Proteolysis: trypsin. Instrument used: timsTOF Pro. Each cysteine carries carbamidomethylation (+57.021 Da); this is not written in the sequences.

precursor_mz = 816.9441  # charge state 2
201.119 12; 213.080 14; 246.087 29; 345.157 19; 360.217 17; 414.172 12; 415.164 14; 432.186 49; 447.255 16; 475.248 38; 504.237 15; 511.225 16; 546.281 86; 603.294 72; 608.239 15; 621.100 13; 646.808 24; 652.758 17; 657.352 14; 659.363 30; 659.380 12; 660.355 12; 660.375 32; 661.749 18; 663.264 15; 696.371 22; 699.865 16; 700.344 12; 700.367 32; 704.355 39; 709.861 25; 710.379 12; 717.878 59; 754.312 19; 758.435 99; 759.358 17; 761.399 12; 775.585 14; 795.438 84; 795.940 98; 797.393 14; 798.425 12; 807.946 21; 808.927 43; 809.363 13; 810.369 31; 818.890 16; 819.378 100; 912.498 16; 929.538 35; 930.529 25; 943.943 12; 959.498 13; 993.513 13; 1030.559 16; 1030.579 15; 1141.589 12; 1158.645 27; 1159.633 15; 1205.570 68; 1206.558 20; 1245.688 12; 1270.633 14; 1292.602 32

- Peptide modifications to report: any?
  Reportable modification: yes; carbamylation on K7.

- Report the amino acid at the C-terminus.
  Lysine, symbol K.

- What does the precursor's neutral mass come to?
  Result 1631.874 Da; calc: (m/z − 1.00728) × 2.

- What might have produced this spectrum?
  VVFEQTK(+43.01)VIADNVK
Confidence: very likely, 90%

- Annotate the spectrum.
  y3 = 360.217; y5 = 546.281; y6 = 659.363; y7 = 758.435; y8 = 929.538; y9 = 1030.579; y12^2+ = 717.878; b4 = 475.248; b6 = 704.355; b10 = 1158.645; y8-NH3 = 912.498; y11-NH3 = 1270.633; a4 = 447.255; p-H2O^2+ = 807.946

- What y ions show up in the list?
  y3, y5, y6, y7, y8, y9 and y12.

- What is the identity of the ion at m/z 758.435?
  m/z: 758.435 | Ion: y7 | Description: the last 7 residues (VIADNVK), charge 1+

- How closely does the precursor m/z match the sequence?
  Computed m/z 816.9514, giving -9.0 ppm error.